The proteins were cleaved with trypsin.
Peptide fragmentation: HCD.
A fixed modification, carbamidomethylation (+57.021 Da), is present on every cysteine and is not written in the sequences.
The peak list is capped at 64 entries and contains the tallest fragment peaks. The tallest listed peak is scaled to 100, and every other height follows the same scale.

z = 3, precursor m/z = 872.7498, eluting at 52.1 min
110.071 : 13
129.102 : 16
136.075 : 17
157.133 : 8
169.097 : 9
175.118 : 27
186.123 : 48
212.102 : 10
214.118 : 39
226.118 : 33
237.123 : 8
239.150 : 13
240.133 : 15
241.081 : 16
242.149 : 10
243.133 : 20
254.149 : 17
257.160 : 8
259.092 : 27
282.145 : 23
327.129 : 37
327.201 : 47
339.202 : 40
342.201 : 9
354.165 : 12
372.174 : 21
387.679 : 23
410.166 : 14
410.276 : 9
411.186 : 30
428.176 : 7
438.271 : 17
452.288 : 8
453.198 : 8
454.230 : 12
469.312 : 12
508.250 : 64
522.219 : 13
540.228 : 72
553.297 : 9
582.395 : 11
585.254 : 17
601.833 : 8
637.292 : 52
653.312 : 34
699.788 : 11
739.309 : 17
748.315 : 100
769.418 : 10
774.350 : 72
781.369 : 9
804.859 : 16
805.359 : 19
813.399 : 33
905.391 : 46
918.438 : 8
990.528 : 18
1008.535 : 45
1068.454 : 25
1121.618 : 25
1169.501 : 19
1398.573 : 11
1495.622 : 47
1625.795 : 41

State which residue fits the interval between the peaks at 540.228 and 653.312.
The spacing of 113.084 matches leucine or isoleucine (L/I), whose residue mass is 113.084.

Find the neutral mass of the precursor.
Result 2615.228 Da; calc: (m/z − 1.00728) × 3.

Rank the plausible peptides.
1. (pyro)-QGLEELQKVLPGGDTYMHEGFER (secure)

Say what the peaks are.
110.07 -> imm(H), 136.08 -> imm(Y), 175.12 -> y1, 212.10 -> int(PGG), 226.12 -> y3 2+, 241.08 -> int(EE-H2O), 242.15 -> int(LQ), 243.13 -> int(LE), 254.15 -> a3, 257.16 -> int(QK), 259.09 -> int(EE), 282.15 -> b3, 327.13 -> int(PGGD), 354.17 -> int(LEE-H2O), 372.17 -> int(LEE), 387.68 -> y6 2+, 411.19 -> b4, 428.18 -> int(PGGDT), 453.20 -> y7 2+, 469.31 -> int(LQKV), 508.25 -> y4, 522.22 -> b5-H2O, 540.23 -> b5, 585.25 -> y9 2+, 637.29 -> y5, 653.31 -> b6, 699.79 -> y12 2+, 739.31 -> y13-H2O 2+, 748.32 -> y13 2+, 774.35 -> y6, 781.37 -> b7, 804.86 -> y14 2+, 805.36 -> y14 2+ iso1, 905.39 -> y7, 918.44 -> y16 2+, 990.53 -> b9-H2O, 1008.54 -> b9, 1068.45 -> y8, 1121.62 -> b10, 1169.50 -> y9, 1398.57 -> y12, 1495.62 -> y13

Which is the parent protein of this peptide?
Anthrax toxin receptor 1 (ANTXR1, Q9H6X2), residues 104 to 126.

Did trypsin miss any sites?
Missed cleavages: 1; C-terminal to K8.